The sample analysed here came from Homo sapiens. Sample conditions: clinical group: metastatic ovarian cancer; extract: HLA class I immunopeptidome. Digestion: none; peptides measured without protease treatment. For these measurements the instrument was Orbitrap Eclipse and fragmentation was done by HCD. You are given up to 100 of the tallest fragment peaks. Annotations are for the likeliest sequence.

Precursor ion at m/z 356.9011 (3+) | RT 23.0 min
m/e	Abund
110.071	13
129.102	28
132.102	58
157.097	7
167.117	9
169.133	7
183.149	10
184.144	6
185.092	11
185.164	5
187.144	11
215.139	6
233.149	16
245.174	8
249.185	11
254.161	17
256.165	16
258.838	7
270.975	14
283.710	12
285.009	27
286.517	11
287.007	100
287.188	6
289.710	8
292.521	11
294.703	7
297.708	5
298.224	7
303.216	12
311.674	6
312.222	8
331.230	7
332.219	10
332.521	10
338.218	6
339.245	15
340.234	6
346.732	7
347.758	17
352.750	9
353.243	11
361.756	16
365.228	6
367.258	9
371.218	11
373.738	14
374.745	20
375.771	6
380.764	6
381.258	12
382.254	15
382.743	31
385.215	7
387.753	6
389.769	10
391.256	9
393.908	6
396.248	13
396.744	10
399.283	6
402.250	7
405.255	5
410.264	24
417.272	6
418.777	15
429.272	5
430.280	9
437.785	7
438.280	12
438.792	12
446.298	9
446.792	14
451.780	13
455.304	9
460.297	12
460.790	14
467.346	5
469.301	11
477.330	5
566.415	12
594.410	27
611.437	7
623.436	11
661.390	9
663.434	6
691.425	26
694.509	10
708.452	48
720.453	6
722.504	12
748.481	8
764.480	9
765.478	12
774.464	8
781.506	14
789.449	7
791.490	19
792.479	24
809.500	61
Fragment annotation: y1+ = 132.102; y2+ = 233.149; b3+ = 382.254; b5+ = 623.436; b5++ = 312.222; b6+ = 722.504; b6++ = 361.756; b7++ = 418.777; b8++ = 469.301; y2-H2O+ = 215.139; b3-NH3+ = 365.228; b5-H2O++ = 303.216; b6-H2O++ = 352.750; b6-NH3++ = 353.243; b7-NH3++ = 410.264; b8-H2O++ = 460.297; b8-NH3++ = 460.790; a6+ = 694.509
Leading candidate: KPRKLVNTI
Estimated probability: 0.99
Modifications: none | Intensity explained: 20% | Bond coverage: 5 of 8 | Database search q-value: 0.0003 | Protein match: Regulator of nonsense transcripts 1 (UPF1, Q92900) | Observed mass: 1067.681 Da